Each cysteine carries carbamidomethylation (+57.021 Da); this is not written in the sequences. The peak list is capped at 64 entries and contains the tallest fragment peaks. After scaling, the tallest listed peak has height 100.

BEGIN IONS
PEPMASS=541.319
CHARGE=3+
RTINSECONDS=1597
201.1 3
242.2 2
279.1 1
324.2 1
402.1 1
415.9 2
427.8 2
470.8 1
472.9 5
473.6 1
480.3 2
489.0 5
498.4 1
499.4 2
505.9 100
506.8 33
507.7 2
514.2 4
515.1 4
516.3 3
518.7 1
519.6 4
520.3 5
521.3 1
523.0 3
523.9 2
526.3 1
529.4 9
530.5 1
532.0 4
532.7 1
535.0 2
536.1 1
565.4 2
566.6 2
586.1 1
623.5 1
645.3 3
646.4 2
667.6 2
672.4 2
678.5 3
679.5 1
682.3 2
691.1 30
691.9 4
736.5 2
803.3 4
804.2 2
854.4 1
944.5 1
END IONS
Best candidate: IKPLIIGGGQENNLR
Estimated confidence: 99%
Not ruled out: none
Modified residues: none
Molecular formula: C71H124N22O21
Theoretical neutral mass: 1620.9311 Da
Explained intensity: 22%
Bond coverage: 4 of 14
Order not shown by the fragments: I1-K2, P3-I5, G7-Q10, E11-R15
Assigned peaks: 645.3 (y5), 472.9 (y9++), 529.4 (y10++), 691.1 (y13++), 242.2 (b2), 678.5 (b6), 499.4 (y4-NH3), 520.3 (y10-H2O++), 679.5 (b6 M+1)

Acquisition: Organism(s): Eubacterium limosum. Sample conditions: strain: ATCC 8486; genome: CP019962.1; material: cells; treatment: gamma-butyrobetaine as growth substrate; dose: 50 mM; medium: defined anaerobic low salt medium. Peptides were produced with trypsin as the protease. What were the spectra measured on? Orbitrap Fusion. Fragment tolerance: 0.5 m/z.